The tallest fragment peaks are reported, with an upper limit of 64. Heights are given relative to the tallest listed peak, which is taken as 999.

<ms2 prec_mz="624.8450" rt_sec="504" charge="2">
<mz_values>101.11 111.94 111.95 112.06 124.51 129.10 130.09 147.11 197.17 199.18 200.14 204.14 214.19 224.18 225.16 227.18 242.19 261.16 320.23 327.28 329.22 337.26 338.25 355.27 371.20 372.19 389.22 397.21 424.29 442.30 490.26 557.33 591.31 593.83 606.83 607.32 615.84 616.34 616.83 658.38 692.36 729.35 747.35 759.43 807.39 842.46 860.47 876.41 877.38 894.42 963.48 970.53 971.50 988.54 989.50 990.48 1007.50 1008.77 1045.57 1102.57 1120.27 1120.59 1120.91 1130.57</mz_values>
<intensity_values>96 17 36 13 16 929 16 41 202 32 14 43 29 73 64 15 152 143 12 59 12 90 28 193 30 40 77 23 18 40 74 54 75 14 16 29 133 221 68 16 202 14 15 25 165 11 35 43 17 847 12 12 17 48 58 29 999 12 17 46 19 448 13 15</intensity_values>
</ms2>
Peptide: KLISDTTTQGGK
Certainty: 0.99
Calculated monoisotopic mass: 1247.6721 Da
Share of listed intensity explained: 90%
Bonds covered: 11 of 11
Organism: Methanococcus maripaludis
Peak assignments: a1 (101.11), y1-H2O (129.10), y1-NH3 (130.09), y1 (147.11), internal LI-CO (199.18), y2 (204.14), a2 (214.19), b2-H2O (224.18), b2-NH3 (225.16), internal LI (227.18), b2 (242.19), y3 (261.16), a3 (327.28), b3-H2O (337.26), b3-NH3 (338.25), b3 (355.27), y4-H2O (371.20), y4-NH3 (372.19), y4 (389.22), b4-H2O (424.29), b4 (442.30), y5 (490.26), b5 (557.33), y6 (591.31), p-H2O 2+ (615.84), p-NH3 2+ (616.34), b6 (658.38), y7 (692.36), b7 (759.43), y8 (807.39), b8-H2O (842.46), b8 (860.47), y9-H2O (876.41), y9 (894.42), b9-H2O (970.53), b9-NH3 (971.50), b9 (988.54), y10-H2O (989.50), y10-NH3 (990.48), y10 (1007.50), b11 (1102.57), y11 (1120.59)

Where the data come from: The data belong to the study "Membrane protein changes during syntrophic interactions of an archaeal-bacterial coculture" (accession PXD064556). Species listed for the study: Nitratidesulfovibrio vulgaris str. Hildenborough and Methanococcus maripaludis S2. Conditions of this sample: treatment: monoculture; material: whole cells; medium: CCMA medium, anaerobic, 37 °C; time: stationary phase. Proteins were cut into peptides with trypsin. Tandem mass spectra were obtained on Orbitrap Exploris 480 by means of HCD fragmentation.